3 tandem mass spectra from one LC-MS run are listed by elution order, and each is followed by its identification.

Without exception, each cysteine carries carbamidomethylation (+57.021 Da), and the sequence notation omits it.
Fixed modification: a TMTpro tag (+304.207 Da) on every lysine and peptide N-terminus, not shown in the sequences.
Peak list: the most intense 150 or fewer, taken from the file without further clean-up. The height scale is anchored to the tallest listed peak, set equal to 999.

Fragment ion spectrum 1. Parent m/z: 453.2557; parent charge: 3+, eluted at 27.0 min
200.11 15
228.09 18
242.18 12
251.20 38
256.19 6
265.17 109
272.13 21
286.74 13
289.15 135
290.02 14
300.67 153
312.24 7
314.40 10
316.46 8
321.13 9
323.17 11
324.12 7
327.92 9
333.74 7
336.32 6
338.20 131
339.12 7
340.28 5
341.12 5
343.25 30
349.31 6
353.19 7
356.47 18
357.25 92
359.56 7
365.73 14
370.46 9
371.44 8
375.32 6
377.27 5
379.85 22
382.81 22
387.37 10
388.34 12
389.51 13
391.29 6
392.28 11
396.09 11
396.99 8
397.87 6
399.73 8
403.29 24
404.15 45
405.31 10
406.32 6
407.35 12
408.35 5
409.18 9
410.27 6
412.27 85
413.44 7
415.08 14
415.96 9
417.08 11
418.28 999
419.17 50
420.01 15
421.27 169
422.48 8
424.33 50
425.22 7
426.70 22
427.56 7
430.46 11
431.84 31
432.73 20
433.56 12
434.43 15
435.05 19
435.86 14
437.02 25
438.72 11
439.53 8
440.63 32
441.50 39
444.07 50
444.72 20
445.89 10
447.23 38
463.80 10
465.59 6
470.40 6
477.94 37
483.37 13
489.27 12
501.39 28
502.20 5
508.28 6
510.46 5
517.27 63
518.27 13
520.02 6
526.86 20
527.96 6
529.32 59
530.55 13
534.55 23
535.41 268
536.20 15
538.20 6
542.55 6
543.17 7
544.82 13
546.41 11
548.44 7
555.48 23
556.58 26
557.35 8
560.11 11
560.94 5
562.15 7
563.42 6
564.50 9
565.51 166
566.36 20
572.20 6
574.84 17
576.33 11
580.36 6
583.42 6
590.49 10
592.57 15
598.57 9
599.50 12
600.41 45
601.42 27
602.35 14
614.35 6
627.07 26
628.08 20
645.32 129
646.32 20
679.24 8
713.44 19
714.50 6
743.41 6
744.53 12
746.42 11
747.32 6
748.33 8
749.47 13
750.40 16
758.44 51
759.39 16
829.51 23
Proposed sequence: SHALQLN[+0.9840]NR (probable)
Elemental formula: C51[13C]7H97N17[15N]2O18 | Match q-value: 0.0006
Fragment ions: 265.17 [b2++] | 272.13 [y2-NH3+] | 289.15 [y2+] | 300.67 [b3++] | 357.25 [b4++] | 379.85 [y6++] | 404.15 [y3+] | 405.31 [y3+ 13C] | 412.27 [b5-H2O++] | 421.27 [b5++] | 477.94 [b6++] | 501.39 [a2+] | 517.27 [y4+] | 518.27 [y4+ 13C] | 529.32 [b2+] | 535.41 [b7++] | 600.41 [b3+] | 645.32 [y5+] | 646.32 [y5+ 13C] | 758.44 [y6+] | 759.39 [y6+ 13C] | 829.51 [y7+]

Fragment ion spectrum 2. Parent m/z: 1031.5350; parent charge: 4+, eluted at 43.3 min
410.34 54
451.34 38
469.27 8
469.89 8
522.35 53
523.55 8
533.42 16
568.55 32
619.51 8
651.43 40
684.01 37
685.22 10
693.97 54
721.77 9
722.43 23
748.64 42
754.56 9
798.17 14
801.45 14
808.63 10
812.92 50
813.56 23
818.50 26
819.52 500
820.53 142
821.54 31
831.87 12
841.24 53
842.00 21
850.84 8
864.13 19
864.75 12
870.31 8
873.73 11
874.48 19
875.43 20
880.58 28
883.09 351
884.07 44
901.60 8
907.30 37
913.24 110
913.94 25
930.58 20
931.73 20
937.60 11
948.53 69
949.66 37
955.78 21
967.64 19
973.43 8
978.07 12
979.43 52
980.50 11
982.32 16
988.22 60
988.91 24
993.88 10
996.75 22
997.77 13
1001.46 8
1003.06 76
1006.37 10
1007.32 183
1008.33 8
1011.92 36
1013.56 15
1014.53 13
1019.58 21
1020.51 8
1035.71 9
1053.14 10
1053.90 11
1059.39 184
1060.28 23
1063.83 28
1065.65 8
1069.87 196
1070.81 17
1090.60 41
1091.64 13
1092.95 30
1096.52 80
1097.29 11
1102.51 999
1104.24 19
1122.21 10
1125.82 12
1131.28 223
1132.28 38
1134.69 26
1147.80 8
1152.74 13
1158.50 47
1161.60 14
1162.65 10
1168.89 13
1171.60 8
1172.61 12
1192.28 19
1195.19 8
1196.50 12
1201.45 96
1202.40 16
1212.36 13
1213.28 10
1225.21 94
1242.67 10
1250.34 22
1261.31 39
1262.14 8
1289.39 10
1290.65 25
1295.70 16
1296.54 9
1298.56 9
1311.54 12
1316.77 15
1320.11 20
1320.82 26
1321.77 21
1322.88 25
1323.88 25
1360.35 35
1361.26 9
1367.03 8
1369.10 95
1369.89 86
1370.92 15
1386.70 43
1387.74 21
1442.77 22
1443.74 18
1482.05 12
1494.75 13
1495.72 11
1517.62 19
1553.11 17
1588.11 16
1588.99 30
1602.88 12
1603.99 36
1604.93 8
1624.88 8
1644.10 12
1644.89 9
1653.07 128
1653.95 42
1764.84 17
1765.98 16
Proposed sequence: KAEGAATEEEGT[+79.9663]PKESEPQAAAEPAEAK (probable); alternatively KAEGAATEEEGTPKES[+79.9663]EPQAAAEPAEAK (unlikely)
Elemental formula: C149[13C]28H289N36[15N]8O64P | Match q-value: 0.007
Fragment ions under the best match: 410.34 [y5++] | 451.34 [y1+] | 522.35 [y2+] | 523.55 [y2+ 13C] | 651.43 [y3+] | 684.01 [b8++] | 693.97 [y11++] | 722.43 [y4+] | 812.92 [b10++] | 819.52 [y5+] | 820.53 [y5+ 13C] | 883.09 [b12-H3PO4++] | 913.24 [b17+++ or b18-H3PO4+++] | 948.53 [y6+] | 949.66 [y6+ 13C] | 1007.32 [parent-H3PO4++++] | 1019.58 [y7+] | 1020.51 [y7+ 13C] | 1059.39 [b22+++] | 1069.87 [b23-H3PO4+++] | 1090.60 [y8+] | 1091.64 [y8+ 13C] | 1102.51 [b23+++] | 1131.28 [y16++] | 1201.45 [b26+++ or y18-H3PO4++] | 1225.21 [b27+++] | 1250.34 [y18++] | 1261.31 [b15++] | 1369.10 [b17++ or b18-H3PO4++] | 1386.70 [y11+] | 1387.74 [y11+ 13C] | 1603.99 [b23-H3PO4++] | 1653.07 [b23++]

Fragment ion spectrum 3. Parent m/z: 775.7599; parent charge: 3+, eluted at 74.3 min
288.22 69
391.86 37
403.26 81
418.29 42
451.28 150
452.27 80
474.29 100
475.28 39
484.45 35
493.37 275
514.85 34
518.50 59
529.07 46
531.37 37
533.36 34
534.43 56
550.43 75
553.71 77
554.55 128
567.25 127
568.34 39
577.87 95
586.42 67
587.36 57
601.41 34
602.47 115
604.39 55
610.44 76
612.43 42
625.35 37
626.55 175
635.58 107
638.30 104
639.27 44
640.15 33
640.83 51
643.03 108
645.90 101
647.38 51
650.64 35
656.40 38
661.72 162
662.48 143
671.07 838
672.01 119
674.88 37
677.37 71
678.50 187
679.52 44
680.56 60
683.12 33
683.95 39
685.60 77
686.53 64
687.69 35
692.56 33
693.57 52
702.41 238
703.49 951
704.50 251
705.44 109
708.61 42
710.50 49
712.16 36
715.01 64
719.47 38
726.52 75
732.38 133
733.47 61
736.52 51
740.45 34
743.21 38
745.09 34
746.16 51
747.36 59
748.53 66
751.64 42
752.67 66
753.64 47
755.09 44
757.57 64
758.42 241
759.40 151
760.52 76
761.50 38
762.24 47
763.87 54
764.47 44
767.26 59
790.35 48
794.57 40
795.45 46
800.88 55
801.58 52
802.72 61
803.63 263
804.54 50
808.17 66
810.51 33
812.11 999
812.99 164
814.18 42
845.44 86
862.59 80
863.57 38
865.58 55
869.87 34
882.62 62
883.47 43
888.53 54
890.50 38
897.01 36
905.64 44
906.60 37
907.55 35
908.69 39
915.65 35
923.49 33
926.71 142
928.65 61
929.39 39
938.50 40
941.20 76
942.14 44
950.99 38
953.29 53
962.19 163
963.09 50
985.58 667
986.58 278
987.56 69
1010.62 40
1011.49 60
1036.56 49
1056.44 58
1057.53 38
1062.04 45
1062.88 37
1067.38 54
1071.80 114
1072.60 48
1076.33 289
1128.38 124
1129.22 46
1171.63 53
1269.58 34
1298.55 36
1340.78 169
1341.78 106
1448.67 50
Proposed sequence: ILATPPQEDAPSVDIAN[+0.9840]IR (probable)
Elemental formula: C96[13C]7H170N24[15N]2O34 | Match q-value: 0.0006
Fragment ions: 288.22 [y2+] | 403.26 [y3+] | 418.29 [b1+] | 474.29 [y4+] | 475.28 [y4+ 13C] | 493.37 [y9++] | 531.37 [b2+] | 602.47 [b3+] | 626.55 [b9-H2O++] | 635.58 [b9++] | 671.07 [b10++] | 702.41 [y6+] | 703.49 [b4+] | 704.50 [b4+ 13C] | 801.58 [y7+] | 803.63 [b13-H2O++ or y15-NH3++] | 812.11 [y15++] | 888.53 [y8+] | 926.71 [b15++] | 962.19 [b16++] | 985.58 [y9+] | 986.58 [y9+ 13C] | 1076.33 [b18++] | 1171.63 [y11+] | 1340.78 [b10+] | 1341.78 [b10+ 13C]

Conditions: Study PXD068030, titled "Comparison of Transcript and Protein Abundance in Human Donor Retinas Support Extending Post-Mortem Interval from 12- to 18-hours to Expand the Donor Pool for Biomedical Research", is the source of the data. Taxonomy: Homo sapiens. Sample conditions: material: retina (macular punch inferior to fovea); mixed in multiplex: post-mortem interval 12 h and 18 h, 7 donors; fraction: high pH fraction 21% acetonitrile. Enzyme used for proteolysis: trypsin. Acquisition: CID on Orbitrap Eclipse. Expect fragment mass errors of up to 0.5 m/z.